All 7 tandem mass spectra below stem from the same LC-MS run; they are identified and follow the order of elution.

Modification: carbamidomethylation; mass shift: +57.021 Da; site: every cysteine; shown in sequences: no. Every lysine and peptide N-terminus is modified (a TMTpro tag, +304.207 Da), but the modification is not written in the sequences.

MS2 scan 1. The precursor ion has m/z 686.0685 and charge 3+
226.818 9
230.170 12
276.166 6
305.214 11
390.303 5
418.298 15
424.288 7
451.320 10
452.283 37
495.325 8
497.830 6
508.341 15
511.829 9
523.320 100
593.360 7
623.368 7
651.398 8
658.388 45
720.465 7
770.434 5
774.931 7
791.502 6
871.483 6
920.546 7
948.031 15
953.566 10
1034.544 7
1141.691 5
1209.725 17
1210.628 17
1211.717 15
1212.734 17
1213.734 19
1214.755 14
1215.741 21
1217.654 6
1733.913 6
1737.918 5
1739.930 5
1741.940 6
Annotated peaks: tag ion at 305.214; y1 at 451.320; y2 at 508.341; b4²⁺ at 511.829; b5²⁺ at 593.360; y3 at 623.368; y4 at 770.434; b8²⁺ at 774.931; y5 at 871.483; y6 at 1034.544
First choice: DKGIYTFDGK (fairly confident, 90%)
Share of listed intensity explained: 16%

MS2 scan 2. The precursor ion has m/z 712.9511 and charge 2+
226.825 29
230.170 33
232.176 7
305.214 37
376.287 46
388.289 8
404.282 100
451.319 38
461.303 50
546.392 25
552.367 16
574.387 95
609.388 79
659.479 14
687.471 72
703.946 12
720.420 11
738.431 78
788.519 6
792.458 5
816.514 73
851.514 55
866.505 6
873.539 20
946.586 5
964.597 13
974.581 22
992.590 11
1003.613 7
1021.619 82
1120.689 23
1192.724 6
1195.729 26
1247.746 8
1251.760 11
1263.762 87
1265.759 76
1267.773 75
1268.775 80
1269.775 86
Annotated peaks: tag ion at 305.214; a1 at 376.287; b1 at 404.282; y1 at 451.319; b2 at 461.303; a3 at 546.392; y2 at 552.367; b3 at 574.387; y3 at 609.388; a4 at 659.479; b4 at 687.471; prec-H2O²⁺ at 703.946; y4-H2O at 720.420; y4 at 738.431; a5 at 788.519; b5 at 816.514; y5 at 851.514; b6 at 873.539; y6-H2O at 946.586; y6 at 964.597; b7 at 974.581; y7-H2O at 1003.613; y7 at 1021.619
First choice: VGLIEGTK (confident, 99%)
Share of listed intensity explained: 62%

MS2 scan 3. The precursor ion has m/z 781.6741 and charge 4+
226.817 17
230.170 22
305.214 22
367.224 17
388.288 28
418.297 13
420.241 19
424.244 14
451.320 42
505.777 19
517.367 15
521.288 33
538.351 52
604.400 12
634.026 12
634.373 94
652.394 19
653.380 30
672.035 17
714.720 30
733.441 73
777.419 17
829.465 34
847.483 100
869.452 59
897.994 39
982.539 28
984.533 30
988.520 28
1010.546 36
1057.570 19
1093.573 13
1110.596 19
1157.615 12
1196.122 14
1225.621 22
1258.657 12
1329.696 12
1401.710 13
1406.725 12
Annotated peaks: tag ion at 305.214; b1 at 420.241; y1 at 451.320; b2 at 521.288; y2 at 538.351; b3 at 634.373; y3 at 653.380; b12³⁺ at 672.035; b13³⁺ at 714.720; b4 at 733.441; prec-NH3⁴⁺ at 777.419; y9²⁺ at 829.465; b5 at 847.483; y5 at 869.452; y10²⁺ at 897.994; y6 at 982.539; b6 at 1010.546; y13²⁺ at 1057.570; y7-NH3 at 1093.573; y7 at 1110.596; b7 at 1157.615; y15²⁺ at 1196.122; y8 at 1225.621; b8 at 1258.657; b9 at 1329.696
First choice: DTLVNYFTAHKDQLSEDSK (confident, 99%)
Share of listed intensity explained: 76%

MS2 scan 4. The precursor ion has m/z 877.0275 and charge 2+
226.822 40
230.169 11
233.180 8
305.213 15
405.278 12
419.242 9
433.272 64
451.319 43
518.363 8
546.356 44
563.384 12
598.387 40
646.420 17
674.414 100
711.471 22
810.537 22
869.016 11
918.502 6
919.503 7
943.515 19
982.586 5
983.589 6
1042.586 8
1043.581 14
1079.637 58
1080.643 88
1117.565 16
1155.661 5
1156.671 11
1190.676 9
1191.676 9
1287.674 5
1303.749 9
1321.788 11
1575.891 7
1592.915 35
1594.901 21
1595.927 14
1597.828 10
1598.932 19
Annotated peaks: tag ion at 305.213; a1 at 405.278; b1 at 433.272; y1 at 451.319; a2 at 518.363; b2 at 546.356; y2 at 598.387; a3 at 646.420; b3 at 674.414; y3 at 711.471; y4 at 810.537; b6 at 943.515; y6 at 982.586; y6+i at 983.589; b7 at 1042.586; y7 at 1079.637; b8 at 1155.661; y8-NH3 at 1190.676; y8-NH3+i at 1191.676; y9-NH3 at 1303.749
First choice: QLQPGDVLFK (confident, 99%)
Share of listed intensity explained: 59%

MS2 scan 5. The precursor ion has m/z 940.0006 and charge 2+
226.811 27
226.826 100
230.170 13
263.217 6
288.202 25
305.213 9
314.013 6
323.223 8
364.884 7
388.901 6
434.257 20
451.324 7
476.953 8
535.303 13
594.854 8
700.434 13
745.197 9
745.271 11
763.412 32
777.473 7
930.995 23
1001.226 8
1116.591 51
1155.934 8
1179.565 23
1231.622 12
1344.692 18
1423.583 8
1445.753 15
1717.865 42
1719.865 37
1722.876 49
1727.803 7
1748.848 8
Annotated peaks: y2 at 288.202; tag ion at 305.213; b1 at 434.257; b2 at 535.303; y6 at 700.434; b4 at 763.412; prec-H2O²⁺ at 930.995; y10 at 1116.591; b8 at 1179.565; y11 at 1231.622; y12 at 1344.692; y13 at 1445.753
First choice: ETIDASEELVAEIR (fairly confident, 90%)
Share of listed intensity explained: 40%

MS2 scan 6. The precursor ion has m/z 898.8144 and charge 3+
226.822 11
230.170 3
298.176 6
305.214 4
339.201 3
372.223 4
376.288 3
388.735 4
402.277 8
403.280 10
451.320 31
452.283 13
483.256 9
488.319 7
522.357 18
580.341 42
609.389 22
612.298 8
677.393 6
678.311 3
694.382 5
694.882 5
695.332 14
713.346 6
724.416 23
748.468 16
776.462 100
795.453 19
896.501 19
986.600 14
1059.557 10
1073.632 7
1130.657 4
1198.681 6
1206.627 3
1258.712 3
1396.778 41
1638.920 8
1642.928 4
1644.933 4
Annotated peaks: internal PLS at 298.176; tag ion at 305.214; y1 at 451.320; b1 at 452.283; internal PLSGQ at 483.256; y2 at 522.357; b2 at 580.341; y3 at 609.389; internal PLSGQE at 612.298; b3 at 677.393; y4 at 724.416; a4 at 748.468; b4 at 776.462; y5 at 795.453; y6 at 896.501; b6 at 986.600; y7 at 1059.557; b7 at 1073.632; b8 at 1130.657; y8 at 1206.627; b9 at 1258.712
First choice: FQPVPLSGQETFYTADSAK (confident, 99%)
Share of listed intensity explained: 72%

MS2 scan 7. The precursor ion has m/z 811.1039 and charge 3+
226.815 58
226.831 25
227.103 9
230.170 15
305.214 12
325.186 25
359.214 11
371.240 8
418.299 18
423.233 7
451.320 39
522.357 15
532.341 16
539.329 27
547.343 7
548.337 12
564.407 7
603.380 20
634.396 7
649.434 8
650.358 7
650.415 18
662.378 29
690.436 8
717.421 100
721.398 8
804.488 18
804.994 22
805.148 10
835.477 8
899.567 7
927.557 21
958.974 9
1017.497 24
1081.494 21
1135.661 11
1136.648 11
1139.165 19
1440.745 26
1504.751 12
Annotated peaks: tag ion at 305.214; internal NPI at 325.186; b1 at 418.299; y3 at 423.233; b2 at 532.341; b3 at 603.380; internal PIPVQV at 634.396; b4 at 717.421; a6 at 899.567; b6 at 927.557; y9-CH4SO at 1017.497; y9 at 1081.494; y13-CH4SO at 1440.745; y13 at 1504.751
First choice: LNANPIPVQVPIGM(+15.99)EDTFR (fairly confident, 90%)
Share of listed intensity explained: 43%

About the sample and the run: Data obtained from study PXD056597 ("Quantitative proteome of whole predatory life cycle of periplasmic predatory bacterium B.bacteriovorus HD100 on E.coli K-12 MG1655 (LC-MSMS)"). The material is from Bdellovibrio bacteriovorus HD100. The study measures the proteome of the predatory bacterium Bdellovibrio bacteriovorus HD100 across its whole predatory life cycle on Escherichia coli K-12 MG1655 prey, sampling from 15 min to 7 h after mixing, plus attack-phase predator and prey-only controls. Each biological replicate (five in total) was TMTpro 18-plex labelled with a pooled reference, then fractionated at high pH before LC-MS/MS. For digestion, trypsin was used. Data were collected on Orbitrap Fusion Lumos.